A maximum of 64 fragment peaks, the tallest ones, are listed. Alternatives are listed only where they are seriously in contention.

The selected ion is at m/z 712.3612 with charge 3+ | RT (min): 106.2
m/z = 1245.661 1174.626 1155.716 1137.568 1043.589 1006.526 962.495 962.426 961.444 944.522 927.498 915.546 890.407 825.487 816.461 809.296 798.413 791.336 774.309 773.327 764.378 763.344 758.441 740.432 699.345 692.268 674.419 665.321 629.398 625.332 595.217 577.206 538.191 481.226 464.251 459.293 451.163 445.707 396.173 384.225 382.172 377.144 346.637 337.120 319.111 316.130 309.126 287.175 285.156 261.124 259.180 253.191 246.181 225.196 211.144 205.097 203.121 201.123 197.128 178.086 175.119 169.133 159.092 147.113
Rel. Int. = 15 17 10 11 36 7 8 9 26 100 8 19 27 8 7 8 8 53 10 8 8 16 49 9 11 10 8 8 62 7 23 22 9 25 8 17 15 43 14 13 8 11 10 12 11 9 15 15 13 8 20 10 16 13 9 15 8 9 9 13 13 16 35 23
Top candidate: [+26.0157]-YM[+15.9949]NSGPVVAMVWEGLNVVK
ID confidence: leaning, 80%
Observed mass: 2134.062 Da
Peak annotations: y1 +K 147.113, y2 +V 246.181, y4 +NV 459.293, y6 +GL 629.398, y7 +E 758.441, y8 +W 944.522, y9 +V 1043.589, y10 +M 1174.626, y11 +A 1245.661, b2 +[+26.0157]-YM[+15.9949] 337.120, b3 +N 451.163, b4 +S 538.191, b5 +G 595.217, b6 +P 692.268, b7 +V 791.336, b8 +V 890.407, b9 +A 961.444, y7-H2O 740.432, y8-NH3 927.498, y8-NH3 2+ 464.251, b2-H2O 319.111, b5-H2O 577.206, b7-H2O 773.327, b7-NH3 774.309, a2 309.126, a7 763.344, PV-CO internal 169.133, PV internal 197.128, GLN internal 285.156, WE internal 316.130, GLNV internal 384.225, imm W 159.092

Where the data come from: The sample is from Mus musculus. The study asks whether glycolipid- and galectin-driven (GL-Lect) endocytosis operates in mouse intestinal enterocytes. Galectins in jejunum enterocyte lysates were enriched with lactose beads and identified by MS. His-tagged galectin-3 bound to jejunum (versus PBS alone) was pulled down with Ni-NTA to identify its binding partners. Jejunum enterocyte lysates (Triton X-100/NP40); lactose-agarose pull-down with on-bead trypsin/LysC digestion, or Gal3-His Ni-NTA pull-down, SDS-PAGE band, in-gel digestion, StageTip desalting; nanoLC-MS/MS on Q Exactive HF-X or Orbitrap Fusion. Sample conditions: strain: C57BL/6; material: jejunum enterocytes. For digestion, trypsin was used. The spectra were recorded with HCD fragmentation.